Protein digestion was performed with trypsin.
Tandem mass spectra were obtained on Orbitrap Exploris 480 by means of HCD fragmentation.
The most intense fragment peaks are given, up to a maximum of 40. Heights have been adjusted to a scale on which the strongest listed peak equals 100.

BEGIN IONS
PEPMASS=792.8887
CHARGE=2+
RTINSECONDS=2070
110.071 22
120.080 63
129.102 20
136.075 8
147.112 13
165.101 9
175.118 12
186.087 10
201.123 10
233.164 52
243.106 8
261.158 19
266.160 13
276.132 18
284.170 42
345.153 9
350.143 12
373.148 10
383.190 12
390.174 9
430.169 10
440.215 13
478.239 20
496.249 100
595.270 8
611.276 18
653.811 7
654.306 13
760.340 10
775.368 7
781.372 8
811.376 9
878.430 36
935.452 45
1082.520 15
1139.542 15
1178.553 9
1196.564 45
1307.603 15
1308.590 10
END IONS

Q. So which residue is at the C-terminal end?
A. Lysine (K)

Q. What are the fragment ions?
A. 147.11 [y1+ +K]; 284.17 [y2+ +H]; 496.25 [y4+ +PD]; 611.28 [y5+ +D]; 781.37 [y7+ +GL]; 878.43 [y8+ +P]; 935.45 [y9+ +G]; 1082.52 [y10+ +F]; 1139.54 [y11+ +G]; 1196.56 [y12+ +G]; 261.16 [b2+ +IF]; 129.10 [y1-H2O+]; 266.16 [y2-H2O+]; 478.24 [y4-H2O+]; 1178.55 [y12-H2O+]; 1307.60 [y13-NH3+]; 653.81 [y13-H2O++]; 654.31 [y13-NH3++]; 233.16 [a2+]; 186.09 [int. QG]; 243.11 [int. QGG]; 276.13 [int. FQ]; 350.14 [int. PDH]; 383.19 [int. PGLD]; 390.17 [int. FQGG]; 595.27 [int. PGLDPD]; 110.07 [H immonium]; 120.08 [F immonium]

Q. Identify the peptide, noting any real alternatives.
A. IFQGGFGPGLDPDHK
Match probability: 0.99
Close rivals: n/a

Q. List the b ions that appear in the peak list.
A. b2.